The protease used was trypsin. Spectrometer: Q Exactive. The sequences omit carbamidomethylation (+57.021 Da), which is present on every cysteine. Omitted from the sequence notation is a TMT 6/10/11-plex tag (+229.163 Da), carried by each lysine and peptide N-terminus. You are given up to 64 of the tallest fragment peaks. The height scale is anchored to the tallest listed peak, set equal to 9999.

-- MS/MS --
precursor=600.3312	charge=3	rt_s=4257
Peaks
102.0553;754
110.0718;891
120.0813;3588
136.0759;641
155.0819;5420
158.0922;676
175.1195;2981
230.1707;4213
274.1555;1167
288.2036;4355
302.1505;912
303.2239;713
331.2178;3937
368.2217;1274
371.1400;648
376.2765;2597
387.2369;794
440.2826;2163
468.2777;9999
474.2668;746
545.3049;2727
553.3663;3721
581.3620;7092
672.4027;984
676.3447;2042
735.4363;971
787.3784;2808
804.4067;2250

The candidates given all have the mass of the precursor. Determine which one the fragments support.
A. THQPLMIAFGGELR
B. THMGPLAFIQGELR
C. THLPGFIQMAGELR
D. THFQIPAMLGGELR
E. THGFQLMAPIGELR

Answer: C

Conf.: 0.99
Fragment assignments:
ion	m/z
b2	468.28
b3	581.36
int. PG	155.08
y2	288.20
whole tag	230.17
b1	331.22
a3	553.37
F immonium	120.08
y1	175.12
y7-NH3	787.38
y5	545.30
y7	804.41
a2	440.28
y6	676.34
b5^2+	368.22
b5	735.44
int. PGF	302.15
H immonium	110.07
E immonium	102.06
y4	474.27
a1	303.22
y1-NH3	158.09